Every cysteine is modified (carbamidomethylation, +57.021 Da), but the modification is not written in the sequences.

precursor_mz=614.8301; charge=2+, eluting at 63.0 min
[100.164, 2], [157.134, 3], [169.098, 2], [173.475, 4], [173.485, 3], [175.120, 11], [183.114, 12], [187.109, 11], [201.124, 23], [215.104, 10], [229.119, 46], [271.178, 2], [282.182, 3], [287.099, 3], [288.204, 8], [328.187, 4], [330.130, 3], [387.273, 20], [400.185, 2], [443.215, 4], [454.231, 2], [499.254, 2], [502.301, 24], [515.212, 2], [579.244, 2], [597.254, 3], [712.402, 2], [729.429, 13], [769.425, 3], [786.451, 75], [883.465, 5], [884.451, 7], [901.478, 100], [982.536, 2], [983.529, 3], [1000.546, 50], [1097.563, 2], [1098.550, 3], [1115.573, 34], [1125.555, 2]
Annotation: 901.478 is y8, 786.451 is y7, 1000.546 is y9, 229.119 is b2, 1115.573 is y10, 502.301 is y4, 201.124 is a2, 387.273 is y3, 729.429 is y6, 187.109 is int DV-CO, 175.120 is y1, 215.104 is int DV, 288.204 is y2, 884.451 is y8-NH3, 883.465 is y8-H2O, 328.187 is b3, 443.215 is b4, 769.425 is y7-NH3, 330.130 is int DVD, 597.254 is b6-NH3, 1098.550 is y10-NH3, 287.099 is int DGN, 983.529 is y9-NH3, 982.536 is y9-H2O, 400.185 is int DGNL, 1097.563 is y10-H2O, 271.178 is y2-NH3, 712.402 is y6-NH3
Candidates, best first:
#1 LDVDGNLDVLR - confident
Chemical formula: C52H89N15O19 | Calculated mass: 1227.6459 Da | Explained intensity: 92% | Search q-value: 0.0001 | From protein: PBS lyase HEAT domain protein repeat-containing protein (DVU_2077, Q72AC0) | Residues: 477-487 | Species: Nitratidesulfovibrio vulgaris | Neutral mass: 1227.646 Da

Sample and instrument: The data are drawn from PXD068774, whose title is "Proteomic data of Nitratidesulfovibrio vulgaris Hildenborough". Material from Nitratidesulfovibrio vulgaris str. Hildenborough was analysed. Sample details: strain: Hildenborough DSM 644; material: whole cell pellet; treatment: no sulfamethoxazole; dose: 0 µM; medium: hydrogen, acetate, sulfate; time: day 31, late stationary phase; extract: tryptic digest of crude extract. The digest was prepared with trypsin. These are HCD spectra acquired on Orbitrap Fusion.